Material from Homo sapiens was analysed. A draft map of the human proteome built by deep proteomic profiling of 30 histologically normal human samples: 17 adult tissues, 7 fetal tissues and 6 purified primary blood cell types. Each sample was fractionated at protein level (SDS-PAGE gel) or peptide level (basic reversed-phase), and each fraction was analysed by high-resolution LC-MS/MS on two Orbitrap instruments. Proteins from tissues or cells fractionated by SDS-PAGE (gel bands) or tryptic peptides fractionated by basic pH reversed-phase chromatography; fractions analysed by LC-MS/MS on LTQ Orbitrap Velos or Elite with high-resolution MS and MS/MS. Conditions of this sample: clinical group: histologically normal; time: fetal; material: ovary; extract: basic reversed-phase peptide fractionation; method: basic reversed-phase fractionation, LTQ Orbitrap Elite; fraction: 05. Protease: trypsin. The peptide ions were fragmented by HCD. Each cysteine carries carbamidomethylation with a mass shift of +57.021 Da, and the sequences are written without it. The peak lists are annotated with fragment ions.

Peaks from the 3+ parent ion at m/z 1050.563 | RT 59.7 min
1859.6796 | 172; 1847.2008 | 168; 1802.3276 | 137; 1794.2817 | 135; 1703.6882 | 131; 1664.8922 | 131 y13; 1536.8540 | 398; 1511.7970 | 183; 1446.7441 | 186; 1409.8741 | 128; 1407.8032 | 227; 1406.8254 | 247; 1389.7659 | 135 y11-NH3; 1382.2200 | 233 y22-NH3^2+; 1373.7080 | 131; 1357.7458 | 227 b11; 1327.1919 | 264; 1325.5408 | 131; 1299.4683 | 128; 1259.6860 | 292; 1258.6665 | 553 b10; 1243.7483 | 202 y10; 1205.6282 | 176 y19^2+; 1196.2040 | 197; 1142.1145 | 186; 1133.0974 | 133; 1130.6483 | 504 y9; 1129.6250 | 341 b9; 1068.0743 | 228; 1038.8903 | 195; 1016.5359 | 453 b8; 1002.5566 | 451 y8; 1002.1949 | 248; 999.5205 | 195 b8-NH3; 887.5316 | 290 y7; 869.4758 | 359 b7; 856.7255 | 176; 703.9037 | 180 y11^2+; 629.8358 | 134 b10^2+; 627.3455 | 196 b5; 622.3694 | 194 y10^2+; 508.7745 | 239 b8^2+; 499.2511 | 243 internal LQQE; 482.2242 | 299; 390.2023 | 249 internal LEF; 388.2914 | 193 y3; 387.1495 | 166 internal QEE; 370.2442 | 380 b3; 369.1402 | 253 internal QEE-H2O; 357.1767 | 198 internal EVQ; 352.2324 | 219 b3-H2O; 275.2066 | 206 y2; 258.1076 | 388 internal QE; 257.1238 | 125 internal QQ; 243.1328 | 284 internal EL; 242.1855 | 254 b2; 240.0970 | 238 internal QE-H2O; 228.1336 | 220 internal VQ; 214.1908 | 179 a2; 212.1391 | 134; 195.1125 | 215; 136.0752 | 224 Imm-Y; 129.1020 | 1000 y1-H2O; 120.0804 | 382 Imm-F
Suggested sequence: KLQQELEFLEVQEEYIKDEQKNLKK 0.99
Modifications: none | Calculated monoisotopic mass: 3148.6656 Da | Backbone bonds with an ion: 17 of 24 | From protein: 26S proteasome regulatory subunit 6B (PSMC4, P43686) | Organism: Homo sapiens